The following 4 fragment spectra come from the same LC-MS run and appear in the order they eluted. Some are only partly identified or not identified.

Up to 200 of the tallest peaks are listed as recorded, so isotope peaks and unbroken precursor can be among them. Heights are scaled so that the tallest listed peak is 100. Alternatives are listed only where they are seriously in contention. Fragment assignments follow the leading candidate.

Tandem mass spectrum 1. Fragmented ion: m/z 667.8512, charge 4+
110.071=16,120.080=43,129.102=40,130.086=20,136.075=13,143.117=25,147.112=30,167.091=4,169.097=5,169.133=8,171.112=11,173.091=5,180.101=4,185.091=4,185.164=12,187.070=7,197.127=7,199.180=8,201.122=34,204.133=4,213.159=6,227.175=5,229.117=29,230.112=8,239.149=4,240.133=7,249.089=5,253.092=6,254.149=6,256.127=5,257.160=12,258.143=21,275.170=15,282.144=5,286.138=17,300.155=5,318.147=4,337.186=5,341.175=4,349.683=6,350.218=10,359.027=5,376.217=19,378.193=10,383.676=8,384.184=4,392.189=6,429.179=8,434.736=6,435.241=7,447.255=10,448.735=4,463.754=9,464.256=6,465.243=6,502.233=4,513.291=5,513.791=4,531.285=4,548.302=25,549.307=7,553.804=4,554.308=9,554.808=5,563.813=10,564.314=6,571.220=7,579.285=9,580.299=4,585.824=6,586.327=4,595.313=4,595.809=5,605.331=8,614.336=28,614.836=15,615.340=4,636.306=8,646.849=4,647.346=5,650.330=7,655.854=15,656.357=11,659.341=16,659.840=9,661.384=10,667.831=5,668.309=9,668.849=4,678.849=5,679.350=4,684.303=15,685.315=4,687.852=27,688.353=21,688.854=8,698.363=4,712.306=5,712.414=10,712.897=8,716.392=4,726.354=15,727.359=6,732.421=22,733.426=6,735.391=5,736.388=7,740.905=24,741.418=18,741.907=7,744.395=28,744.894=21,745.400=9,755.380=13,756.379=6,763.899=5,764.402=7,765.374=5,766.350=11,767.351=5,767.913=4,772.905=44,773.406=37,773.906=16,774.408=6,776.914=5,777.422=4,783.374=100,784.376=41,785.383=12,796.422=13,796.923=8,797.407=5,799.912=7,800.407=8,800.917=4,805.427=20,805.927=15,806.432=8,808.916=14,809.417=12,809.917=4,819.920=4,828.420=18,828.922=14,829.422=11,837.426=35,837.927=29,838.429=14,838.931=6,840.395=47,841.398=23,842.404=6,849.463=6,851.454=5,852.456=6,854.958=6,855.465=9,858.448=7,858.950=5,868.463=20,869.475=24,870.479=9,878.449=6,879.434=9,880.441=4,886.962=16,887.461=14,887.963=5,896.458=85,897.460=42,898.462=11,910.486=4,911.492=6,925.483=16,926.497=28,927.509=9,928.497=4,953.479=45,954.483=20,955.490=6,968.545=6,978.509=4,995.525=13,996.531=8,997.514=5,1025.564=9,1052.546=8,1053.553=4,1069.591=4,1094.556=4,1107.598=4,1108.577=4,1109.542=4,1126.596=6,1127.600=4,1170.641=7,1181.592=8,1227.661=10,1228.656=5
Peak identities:
| m/z | ion |
|---|---|
| 147.112 | y1 +K |
| 275.170 | y2 +Q |
| 376.217 | y3 +T |
| 447.255 | y4 +A |
| 548.302 | y5 +T |
| 661.384 | y6 +I |
| 732.421 | y7 +A |
| 926.497 | y8 +H(cam) |
| 463.754 | y8^2+ |
| 1025.564 | y9 +V |
| 513.291 | y9^2+ |
| 563.813 | y10^2+ +T |
| 1227.661 | y11 +T |
| 614.336 | y11^2+ |
| 687.852 | y12^2+ +M(ox) |
| 744.395 | y13^2+ +L |
| 772.905 | y14^2+ +G |
| 837.426 | y15^2+ +E |
| 886.962 | y16^2+ +V |
| 213.159 | b2 +VI |
| 350.218 | b3 +H |
| 465.243 | b4 +D |
| 579.285 | b5 +N |
| 726.354 | b6 +F |
| 783.374 | b7 +G |
| 392.189 | b7^2+ |
| 896.458 | b8 +I |
| 448.735 | b8^2+ |
| 995.525 | b9 +V |
| 1181.592 | b11 +EG |
| 129.102 | y1-18 |
| 130.086 | y1-17 |
| 257.160 | y2-18 |
| 258.143 | y2-17 |
| 180.101 | y3-17^2+ |
| 605.331 | y11-18^2+ |
| 655.854 | y12-64^2+ |
| 678.849 | y12-18^2+ |
| 740.905 | y14-64^2+ |
| 763.899 | y14-18^2+ |
| 805.427 | y15-64^2+ |
| 828.420 | y15-18^2+ |
| 854.958 | y16-64^2+ |
| 766.350 | b7-17 |
| 383.676 | b7-17^2+ |
| 878.449 | b8-18 |
| 879.434 | b8-17 |
| 185.164 | a2 |
| 698.363 | a6 |
| 755.380 | a7 |
| 868.463 | a8 |
| 143.117 | int. GI-28 |
| 171.112 | int. GI |
| 173.091 | int. TA |
| 187.070 | int. EG |
| 201.122 | int. TV |
| 229.117 | int. VE |
| 230.112 | int. TQ |
| 249.089 | int. M(ox)T |
| 253.092 | int. HD |
| 282.144 | int. EGL-18 |
| 286.138 | int. VEG |
| 300.155 | int. EGL |
| 318.147 | int. GLM(ox) |
| 110.071 | imm(H) |
| 120.080 | imm(F) |
| 464.256 | y8^2+ 13C |
| 513.791 | y9^2+ 13C |
| 549.307 | y5 13C |
| 564.314 | y10^2+ 13C |
| 614.836 | y11^2+ 13C |
| 615.340 | y11^2+ 13C2 |
| 656.357 | y12-64^2+ 13C |
| 679.350 | y12-18^2+ 13C |
| 688.353 | y12^2+ 13C |
| 688.854 | y12^2+ 13C2 |
| 727.359 | b6 13C |
| 733.426 | y7 13C |
| 744.894 | y13^2+ 13C |
| 745.400 | y13^2+ 13C2 |
| 756.379 | a7 13C |
| 764.402 | y14-18^2+ 13C |
| 767.351 | b7-17 13C |
| 773.406 | y14^2+ 13C |
| 773.906 | y14^2+ 13C2 |
| 774.408 | y14^2+ 13C3 |
| 784.376 | b7 13C |
| 785.383 | b7 13C2 |
| 805.927 | y15-64^2+ 13C |
| 806.432 | y15-64^2+ 13C2 |
| 828.922 | y15-18^2+ 13C |
| 829.422 | y15-18^2+ 13C2 |
| 837.927 | y15^2+ 13C |
| 838.429 | y15^2+ 13C2 |
| 838.931 | y15^2+ 13C3 |
| 855.465 | y16-64^2+ 13C |
| 880.441 | b8-17 13C |
| 887.461 | y16^2+ 13C |
| 887.963 | y16^2+ 13C2 |
| 897.460 | b8 13C |
| 898.462 | b8 13C2 |
| 996.531 | b9 13C |
| 1228.656 | y11 13C |
Top hit: VIHDNFGIVEGLM(ox)TTVH(cam)AITATQK
Confidence: leaning
Observed mass: 2667.376 Da

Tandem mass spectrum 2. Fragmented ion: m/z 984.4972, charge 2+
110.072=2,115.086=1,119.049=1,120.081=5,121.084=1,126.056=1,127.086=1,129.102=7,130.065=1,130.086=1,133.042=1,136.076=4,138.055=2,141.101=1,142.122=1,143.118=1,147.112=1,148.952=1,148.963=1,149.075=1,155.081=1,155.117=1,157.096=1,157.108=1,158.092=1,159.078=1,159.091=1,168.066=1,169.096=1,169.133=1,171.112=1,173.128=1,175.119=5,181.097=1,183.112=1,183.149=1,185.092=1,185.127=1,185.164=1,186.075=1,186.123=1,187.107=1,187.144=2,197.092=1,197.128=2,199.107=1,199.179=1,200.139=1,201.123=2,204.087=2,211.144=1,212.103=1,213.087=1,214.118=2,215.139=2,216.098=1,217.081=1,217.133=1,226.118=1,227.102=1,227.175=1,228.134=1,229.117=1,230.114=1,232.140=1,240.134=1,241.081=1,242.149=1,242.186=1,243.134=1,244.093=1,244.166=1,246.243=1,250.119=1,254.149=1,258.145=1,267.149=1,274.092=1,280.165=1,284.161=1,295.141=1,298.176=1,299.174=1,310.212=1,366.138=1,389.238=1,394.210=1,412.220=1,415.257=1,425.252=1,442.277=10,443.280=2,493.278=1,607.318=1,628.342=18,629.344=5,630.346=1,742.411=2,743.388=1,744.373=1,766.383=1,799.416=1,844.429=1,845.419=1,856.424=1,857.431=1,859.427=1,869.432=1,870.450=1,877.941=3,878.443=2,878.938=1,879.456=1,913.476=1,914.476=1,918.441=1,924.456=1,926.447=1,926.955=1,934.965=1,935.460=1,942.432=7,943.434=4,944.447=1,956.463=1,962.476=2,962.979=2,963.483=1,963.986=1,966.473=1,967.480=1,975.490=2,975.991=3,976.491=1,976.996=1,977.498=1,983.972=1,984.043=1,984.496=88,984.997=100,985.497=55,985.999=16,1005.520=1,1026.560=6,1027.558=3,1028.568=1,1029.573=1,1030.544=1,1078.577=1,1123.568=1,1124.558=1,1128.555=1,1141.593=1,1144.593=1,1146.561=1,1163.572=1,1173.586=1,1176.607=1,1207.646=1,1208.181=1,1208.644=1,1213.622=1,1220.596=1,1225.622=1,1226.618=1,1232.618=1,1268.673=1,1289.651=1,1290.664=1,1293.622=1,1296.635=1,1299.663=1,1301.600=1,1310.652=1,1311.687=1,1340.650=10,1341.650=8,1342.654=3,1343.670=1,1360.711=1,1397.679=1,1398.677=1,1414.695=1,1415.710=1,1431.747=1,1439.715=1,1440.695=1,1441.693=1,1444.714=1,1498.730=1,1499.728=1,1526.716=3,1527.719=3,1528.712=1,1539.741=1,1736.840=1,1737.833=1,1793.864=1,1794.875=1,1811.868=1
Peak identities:
| m/z | ion |
|---|---|
| 175.119 | y1 +R |
| 232.140 | y2 +G |
| 442.277 | y4 +PL |
| 628.342 | y6 +GE |
| 913.476 | y9 +AVD |
| 1026.560 | y10 +I |
| 1163.572 | y11 +D(na) |
| 877.941 | y16^2+ |
| 934.965 | y17^2+ +N |
| 214.118 | b2 +VN |
| 412.220 | b4 +PT |
| 942.432 | b8 |
| 1225.622 | b11 +IAV |
| 1340.650 | b12 +D |
| 1397.679 | b13 +G |
| 1526.716 | b14 +E |
| 1736.840 | b16 +PL |
| 1793.864 | b17 +G |
| 157.108 | y1-18 |
| 158.092 | y1-17 |
| 425.252 | y4-17 |
| 1539.741 | y14-17 |
| 869.432 | y16-17^2+ |
| 926.447 | y17-17^2+ |
| 197.092 | b2-17 |
| 394.210 | b4-18 |
| 493.278 | b5-18 |
| 186.123 | a2 |
| 975.490 | p-18^2+ |
| 984.496 | p^2+ |
| 143.118 | int. AV-28 |
| 171.112 | int. AV |
| 173.128 | int. TV-28 |
| 181.097 | int. PT-18 |
| 183.112 | int. TV-18 |
| 183.149 | int. PL-28 |
| 185.127 | int. IA |
| 199.107 | int. PT |
| 201.123 | int. TV |
| 211.144 | int. PL |
| 212.103 | int. NP |
| 227.102 | int. EP |
| 280.165 | int. PTV-18 |
| 298.176 | int. PTV |
| 120.081 | imm(F) |
| 121.084 | imm(F) 13C |
| 443.280 | y4 13C |
| 629.344 | y6 13C |
| 630.346 | y6 13C2 |
| 878.443 | y16^2+ 13C |
| 878.938 | y16^2+ 13C2 |
| 914.476 | y9 13C |
| 926.955 | y17-17^2+ 13C |
| 935.460 | y17^2+ 13C |
| 943.434 | b8 13C |
| 975.991 | p-18^2+ 13C |
| 976.491 | p-18^2+ 13C2 |
| 976.996 | p-18^2+ 13C3 |
| 984.997 | p^2+ 13C |
| 985.497 | p^2+ 13C2 |
| 985.999 | p^2+ 13C3 |
| 1027.558 | y10 13C |
| 1028.568 | y10 13C2 |
| 1029.573 | y10 13C3 |
| 1226.618 | b11 13C |
| 1341.650 | b12 13C |
| 1342.654 | b12 13C2 |
| 1398.677 | b13 13C |
| 1527.719 | b14 13C |
| 1528.712 | b14 13C2 |
| 1737.833 | b16 13C |
| 1794.875 | b17 13C |
Top hit: VNPTVFFDIAVDGEPLGR plus a sodium ion in place of a proton (+21.982 Da), site not determined
Confidence: fairly confident
Observed mass: 1966.980 Da

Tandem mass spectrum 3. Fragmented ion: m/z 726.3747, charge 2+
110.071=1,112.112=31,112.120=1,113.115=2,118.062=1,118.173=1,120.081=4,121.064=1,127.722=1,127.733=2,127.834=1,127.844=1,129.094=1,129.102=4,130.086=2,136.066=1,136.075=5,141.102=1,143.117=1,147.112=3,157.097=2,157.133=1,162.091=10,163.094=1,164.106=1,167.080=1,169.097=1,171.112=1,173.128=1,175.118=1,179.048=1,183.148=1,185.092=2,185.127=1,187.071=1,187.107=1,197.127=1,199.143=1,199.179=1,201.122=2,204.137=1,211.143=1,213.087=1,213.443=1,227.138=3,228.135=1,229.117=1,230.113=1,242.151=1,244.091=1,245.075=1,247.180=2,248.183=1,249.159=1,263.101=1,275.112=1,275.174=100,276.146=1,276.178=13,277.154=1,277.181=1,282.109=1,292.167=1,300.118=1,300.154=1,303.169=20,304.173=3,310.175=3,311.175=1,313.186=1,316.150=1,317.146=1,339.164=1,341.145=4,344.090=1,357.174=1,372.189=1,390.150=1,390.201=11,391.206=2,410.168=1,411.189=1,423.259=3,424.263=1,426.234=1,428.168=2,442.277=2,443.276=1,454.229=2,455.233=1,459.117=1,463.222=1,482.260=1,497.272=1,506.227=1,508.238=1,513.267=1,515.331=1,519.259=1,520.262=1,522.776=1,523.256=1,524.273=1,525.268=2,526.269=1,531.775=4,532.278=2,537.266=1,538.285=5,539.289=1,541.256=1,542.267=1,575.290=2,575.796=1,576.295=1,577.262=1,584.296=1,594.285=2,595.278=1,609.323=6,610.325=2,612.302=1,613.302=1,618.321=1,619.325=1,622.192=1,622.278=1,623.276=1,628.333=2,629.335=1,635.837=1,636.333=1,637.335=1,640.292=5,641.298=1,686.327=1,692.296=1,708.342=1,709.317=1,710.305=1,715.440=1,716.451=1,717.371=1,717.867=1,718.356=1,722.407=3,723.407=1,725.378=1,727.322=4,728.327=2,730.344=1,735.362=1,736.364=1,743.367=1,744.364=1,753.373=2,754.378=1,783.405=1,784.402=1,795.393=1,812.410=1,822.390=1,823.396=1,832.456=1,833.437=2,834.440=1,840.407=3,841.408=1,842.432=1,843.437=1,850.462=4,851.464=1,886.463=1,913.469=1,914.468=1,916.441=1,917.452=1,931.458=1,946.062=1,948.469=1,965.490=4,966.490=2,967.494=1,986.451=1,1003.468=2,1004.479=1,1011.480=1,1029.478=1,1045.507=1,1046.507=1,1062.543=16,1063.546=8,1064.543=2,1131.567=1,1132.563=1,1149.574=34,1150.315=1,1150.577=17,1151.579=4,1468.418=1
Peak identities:
| m/z | ion |
|---|---|
| 147.112 | y1 +K |
| 310.175 | y2 +Y |
| 423.259 | y3 +L |
| 538.285 | y4 +D |
| 609.323 | y5 +A |
| 722.407 | y6 +L |
| 850.462 | y7 +Q |
| 965.490 | y8 +D |
| 1062.543 | y9 +P |
| 531.775 | y9^2+ |
| 1149.574 | y10 +S |
| 575.290 | y10^2+ |
| 303.169 | b2 +(+26)-YI |
| 390.201 | b3 +S |
| 730.344 | b6 +PDQ |
| 1029.478 | b9 +LAD |
| 129.102 | y1-18 |
| 130.086 | y1-17 |
| 292.167 | y2-18 |
| 832.456 | y7-18 |
| 833.437 | y7-17 |
| 948.469 | y8-17 |
| 1045.507 | y9-17 |
| 523.256 | y9-17^2+ |
| 1131.567 | y10-18 |
| 372.189 | b3-18 |
| 1011.480 | b9-18 |
| 162.091 | a1 |
| 275.174 | a2 |
| 717.371 | p-18^2+ |
| 157.097 | int. SP-28 |
| 157.133 | int. LA-28 |
| 167.080 | int. SP-18 |
| 173.128 | int. IS-28 |
| 185.092 | int. SP |
| 185.127 | int. LA |
| 187.071 | int. AD |
| 201.122 | int. IS |
| 213.087 | int. PD |
| 229.117 | int. DL |
| 242.151 | int. QL |
| 244.091 | int. DQ |
| 249.159 | int. LY-28 |
| 277.154 | int. LY |
| 282.109 | int. SPD-18 |
| 300.118 | int. SPD |
| 300.154 | int. LAD |
| 313.186 | int. QLA |
| 341.145 | int. PDQ |
| 357.174 | int. DQL |
| 454.229 | int. PDQL |
| 525.268 | int. PDQLA |
| 640.292 | int. PDQLAD |
| 136.075 | imm(Y) |
| 163.094 | a1 13C |
| 276.178 | a2 13C |
| 277.181 | a2 13C2 |
| 304.173 | b2 13C |
| 311.175 | y2 13C |
| 391.206 | b3 13C |
| 424.263 | y3 13C |
| 455.233 | int. PDQL 13C |
| 526.269 | int. PDQLA 13C |
| 532.278 | y9^2+ 13C |
| 539.289 | y4 13C |
| 575.796 | y10^2+ 13C |
| 576.295 | y10^2+ 13C2 |
| 610.325 | y5 13C |
| 641.298 | int. PDQLAD 13C |
| 717.867 | p-18^2+ 13C |
| 723.407 | y6 13C |
| 834.440 | y7-17 13C |
| 851.464 | y7 13C |
| 966.490 | y8 13C |
| 967.494 | y8 13C2 |
| 1046.507 | y9-17 13C |
| 1063.546 | y9 13C |
| 1064.543 | y9 13C2 |
| 1132.563 | y10-18 13C |
| 1150.577 | y10 13C |
| 1151.579 | y10 13C2 |
Top hit: (+26)-YISPDQLADLYK
Confidence: leaning
Observed mass: 1450.735 Da

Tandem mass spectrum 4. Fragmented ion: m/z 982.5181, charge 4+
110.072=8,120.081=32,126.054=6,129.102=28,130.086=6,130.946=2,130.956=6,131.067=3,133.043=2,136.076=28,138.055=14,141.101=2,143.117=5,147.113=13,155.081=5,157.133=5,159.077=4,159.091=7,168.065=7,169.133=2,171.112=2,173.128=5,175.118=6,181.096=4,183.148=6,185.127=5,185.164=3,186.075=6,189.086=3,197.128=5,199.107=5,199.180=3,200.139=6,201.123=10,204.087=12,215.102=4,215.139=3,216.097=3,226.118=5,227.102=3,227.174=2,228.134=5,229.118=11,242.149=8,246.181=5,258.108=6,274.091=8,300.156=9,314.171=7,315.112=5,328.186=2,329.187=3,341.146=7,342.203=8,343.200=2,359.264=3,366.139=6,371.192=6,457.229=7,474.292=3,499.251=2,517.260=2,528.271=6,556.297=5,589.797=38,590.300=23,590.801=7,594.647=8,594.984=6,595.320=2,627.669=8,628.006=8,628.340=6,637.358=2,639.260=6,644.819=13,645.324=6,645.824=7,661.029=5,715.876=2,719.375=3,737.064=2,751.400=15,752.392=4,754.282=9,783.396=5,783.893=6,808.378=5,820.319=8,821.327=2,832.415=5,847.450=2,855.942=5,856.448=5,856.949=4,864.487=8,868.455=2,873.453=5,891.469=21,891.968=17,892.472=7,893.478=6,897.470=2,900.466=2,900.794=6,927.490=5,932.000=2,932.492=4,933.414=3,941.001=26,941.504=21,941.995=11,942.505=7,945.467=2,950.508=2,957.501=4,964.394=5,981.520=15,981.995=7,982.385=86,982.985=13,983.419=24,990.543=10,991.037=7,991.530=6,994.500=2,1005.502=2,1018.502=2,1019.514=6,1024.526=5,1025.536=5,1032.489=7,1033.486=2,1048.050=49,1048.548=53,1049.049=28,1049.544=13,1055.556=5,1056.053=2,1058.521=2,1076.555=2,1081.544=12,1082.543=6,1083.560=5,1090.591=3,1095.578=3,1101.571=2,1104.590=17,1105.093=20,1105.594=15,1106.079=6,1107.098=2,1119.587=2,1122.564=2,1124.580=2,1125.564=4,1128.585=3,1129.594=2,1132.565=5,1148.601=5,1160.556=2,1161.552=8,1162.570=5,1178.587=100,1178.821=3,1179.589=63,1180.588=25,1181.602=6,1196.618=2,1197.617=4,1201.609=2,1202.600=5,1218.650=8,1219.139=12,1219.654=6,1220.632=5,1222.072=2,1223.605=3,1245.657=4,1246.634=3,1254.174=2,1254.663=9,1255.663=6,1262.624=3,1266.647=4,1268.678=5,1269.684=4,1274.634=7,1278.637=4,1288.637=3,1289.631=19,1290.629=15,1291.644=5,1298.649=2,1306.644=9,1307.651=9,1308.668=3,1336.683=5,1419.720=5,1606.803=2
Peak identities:
| m/z | ion |
|---|---|
| 147.113 | y1 +K |
| 246.181 | y2 +V |
| 359.264 | y3 +L |
| 474.292 | y4 +D |
| 637.358 | y5 +Y |
| 751.400 | y6 +N |
| 864.487 | y7 +I |
| 1024.526 | y8 +C(cam) |
| 1081.544 | y9 +G |
| 1178.587 | y10 +P |
| 589.797 | y10^2+ |
| 1306.644 | y11 +Q |
| 1419.720 | y12 +I |
| 189.086 | b2 +ST |
| 517.260 | b5 +SIQ |
| 1122.564 | b10 |
| 855.942 | b16^2+ |
| 891.469 | b17^2+ +A |
| 594.647 | b17^3+ |
| 941.001 | b18^2+ +V |
| 627.669 | b18^3+ |
| 990.543 | b19^2+ +V |
| 1048.050 | b20^2+ +D |
| 1104.590 | b21^2+ +L |
| 1218.650 | b23^2+ +ID |
| 1254.174 | b24^2+ +A |
| 129.102 | y1-18 |
| 130.086 | y1-17 |
| 847.450 | y7-17 |
| 1161.552 | y10-17 |
| 1288.637 | y11-18 |
| 1289.631 | y11-17 |
| 644.819 | y11-18^2+ |
| 258.108 | b3-18 |
| 371.192 | b4-18 |
| 499.251 | b5-18 |
| 932.000 | b18-18^2+ |
| 932.492 | b18-17^2+ |
| 1095.578 | b21-18^2+ |
| 1245.657 | b24-17^2+ |
| 143.117 | int. AV-28 |
| 155.081 | int. PG |
| 157.133 | int. LA-28 |
| 171.112 | int. AV |
| 173.128 | int. SI-28 |
| 185.127 | int. LA |
| 197.128 | int. TI-18 |
| 199.180 | int. LI-28 |
| 200.139 | int. IN-28 |
| 201.123 | int. SI |
| 215.102 | int. VD |
| 215.139 | int. TI |
| 216.097 | int. QS |
| 226.118 | int. QP |
| 227.174 | int. LI |
| 228.134 | int. IN |
| 229.118 | int. DL |
| 242.149 | int. IQ |
| 300.156 | int. IDA |
| 314.171 | int. VVD |
| 315.112 | int. PGC(cam) |
| 328.186 | int. VDL |
| 342.203 | int. DLI |
| 457.229 | int. DLID |
| 120.081 | imm(F) |
| 133.043 | imm(C(cam)) |
| 136.076 | imm(Y) |
| 590.300 | y10^2+ 13C |
| 590.801 | y10^2+ 13C2 |
| 594.984 | b17^3+ 13C |
| 595.320 | b17^3+ 13C2 |
| 628.006 | b18^3+ 13C |
| 628.340 | b18^3+ 13C2 |
| 645.324 | y11-18^2+ 13C |
| 645.824 | y11-18^2+ 13C2 |
| 856.448 | b16^2+ 13C |
| 856.949 | b16^2+ 13C2 |
| 891.968 | b17^2+ 13C |
| 892.472 | b17^2+ 13C2 |
| 941.504 | b18^2+ 13C |
| 991.037 | b19^2+ 13C |
| 1025.536 | y8 13C |
| 1048.548 | b20^2+ 13C |
| 1049.049 | b20^2+ 13C2 |
| 1049.544 | b20^2+ 13C3 |
| 1082.543 | y9 13C |
| 1105.093 | b21^2+ 13C |
| 1105.594 | b21^2+ 13C2 |
| 1179.589 | y10 13C |
| 1180.588 | y10 13C2 |
| 1290.629 | y11-17 13C |
| 1291.644 | y11-17 13C2 |
| 1307.651 | y11 13C |
Top hit: STSIQSFKDKTISSSLAVVDLIDAIQPGC(cam)INYDLVK isolated at M+1
Confidence: fairly confident
Observed mass: 3926.043 Da (M+1 peak)

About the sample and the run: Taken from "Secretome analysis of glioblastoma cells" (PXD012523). This sample is of Homo sapiens origin. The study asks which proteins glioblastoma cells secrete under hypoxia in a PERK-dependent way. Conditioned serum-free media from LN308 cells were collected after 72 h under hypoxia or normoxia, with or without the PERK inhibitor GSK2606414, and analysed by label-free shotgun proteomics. Recorded for this sample: strain: LN308 glioblastoma cell line; material: conditioned medium (secretome); medium: serum-free DMEM; extract: ethanol-precipitated proteins, tryptic digest. Digestion: trypsin. Spectra from Q Exactive, fragmentation method HCD.